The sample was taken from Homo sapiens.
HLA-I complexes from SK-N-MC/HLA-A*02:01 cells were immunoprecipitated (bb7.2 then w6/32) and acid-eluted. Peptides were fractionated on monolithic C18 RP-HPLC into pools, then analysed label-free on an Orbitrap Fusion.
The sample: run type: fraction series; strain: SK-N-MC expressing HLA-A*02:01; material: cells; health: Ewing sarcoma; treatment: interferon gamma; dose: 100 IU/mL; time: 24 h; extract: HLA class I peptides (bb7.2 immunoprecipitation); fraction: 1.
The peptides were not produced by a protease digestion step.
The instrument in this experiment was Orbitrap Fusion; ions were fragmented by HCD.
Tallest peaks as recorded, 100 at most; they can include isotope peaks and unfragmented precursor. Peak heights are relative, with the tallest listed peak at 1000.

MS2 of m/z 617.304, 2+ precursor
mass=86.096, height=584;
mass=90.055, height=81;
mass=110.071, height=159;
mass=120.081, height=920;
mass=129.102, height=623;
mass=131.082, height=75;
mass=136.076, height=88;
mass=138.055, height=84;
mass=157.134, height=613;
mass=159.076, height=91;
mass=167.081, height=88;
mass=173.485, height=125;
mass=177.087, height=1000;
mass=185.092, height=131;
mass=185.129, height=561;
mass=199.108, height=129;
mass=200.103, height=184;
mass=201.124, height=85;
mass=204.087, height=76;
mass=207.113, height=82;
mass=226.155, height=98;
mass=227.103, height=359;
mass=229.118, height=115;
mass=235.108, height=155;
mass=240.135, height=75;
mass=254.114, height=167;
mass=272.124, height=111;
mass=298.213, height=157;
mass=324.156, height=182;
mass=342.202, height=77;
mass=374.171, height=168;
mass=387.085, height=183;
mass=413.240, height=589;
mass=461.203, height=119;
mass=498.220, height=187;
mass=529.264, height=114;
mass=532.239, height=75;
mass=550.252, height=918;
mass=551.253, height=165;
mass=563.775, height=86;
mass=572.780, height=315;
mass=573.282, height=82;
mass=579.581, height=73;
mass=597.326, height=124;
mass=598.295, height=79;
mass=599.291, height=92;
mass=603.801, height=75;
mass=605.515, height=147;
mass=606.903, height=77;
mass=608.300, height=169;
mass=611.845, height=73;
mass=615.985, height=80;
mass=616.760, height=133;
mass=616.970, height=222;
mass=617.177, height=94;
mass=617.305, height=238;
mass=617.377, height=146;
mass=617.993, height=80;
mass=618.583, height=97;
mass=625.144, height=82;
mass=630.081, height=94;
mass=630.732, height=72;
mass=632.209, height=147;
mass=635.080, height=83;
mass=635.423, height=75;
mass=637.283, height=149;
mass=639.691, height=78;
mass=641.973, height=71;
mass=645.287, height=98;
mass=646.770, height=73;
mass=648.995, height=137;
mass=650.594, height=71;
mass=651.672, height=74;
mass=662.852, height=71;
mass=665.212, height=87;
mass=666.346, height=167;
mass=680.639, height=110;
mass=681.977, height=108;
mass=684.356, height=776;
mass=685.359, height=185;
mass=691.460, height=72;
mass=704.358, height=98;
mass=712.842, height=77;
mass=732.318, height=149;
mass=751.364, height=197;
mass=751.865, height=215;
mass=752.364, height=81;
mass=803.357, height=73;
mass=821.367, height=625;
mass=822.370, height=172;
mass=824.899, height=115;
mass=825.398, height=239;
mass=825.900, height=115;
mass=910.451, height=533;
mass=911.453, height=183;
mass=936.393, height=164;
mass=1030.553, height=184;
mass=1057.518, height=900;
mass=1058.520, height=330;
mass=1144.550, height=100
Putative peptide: ALLDPSSPEFSA 0.99
Molecular formula: C55H84N12O20; Calculated mass: 1232.5925 Da; Matched intensity: 65%; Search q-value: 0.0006; Taxon: Homo sapiens; Precursor neutral mass: 1232.593 Da; Residues whose order the peaks leave open: A1-L2, P5-S6, P8-E9
Matched peaks: 86.096 (imm. L/I); 90.055 (y1+); 120.081 (imm. F); 157.134 (a2+); 159.076 (y2-H2O+); 167.081 (PS-H2O internal); 177.087 (y2+); 185.092 (PS internal); 185.129 (b2+); 199.108 (PE-CO internal); 201.124 (LD-CO internal); 207.113 (FS-CO internal); 227.103 (PE internal); 229.118 (LD internal); 235.108 (FS internal); 254.114 (PSS-H2O internal); 272.124 (PSS internal); 298.213 (b3+); 324.156 (y3+); 342.202 (LLD internal); 374.171 (PEF internal); 413.240 (b4+); 461.203 (SPEF internal); 498.220 (PSSPE internal); 532.239 (y5-H2O+); 550.252 (y5+); 551.253 (y5+ 13C); 597.326 (b6+); 608.300 (p-H2O++); 617.305 (p++); 637.283 (y6+); 645.287 (PSSPEF internal); 666.346 (b7-H2O+); 684.356 (b7+); 685.359 (b7+ 13C); 803.357 (y8-H2O+); 821.367 (y8+); 822.370 (y8+ 13C); 910.451 (b9+); 911.453 (b9+ 13C); 936.393 (y9+); 1057.518 (b10+); 1058.520 (b10+ 13C); 1144.550 (b11+)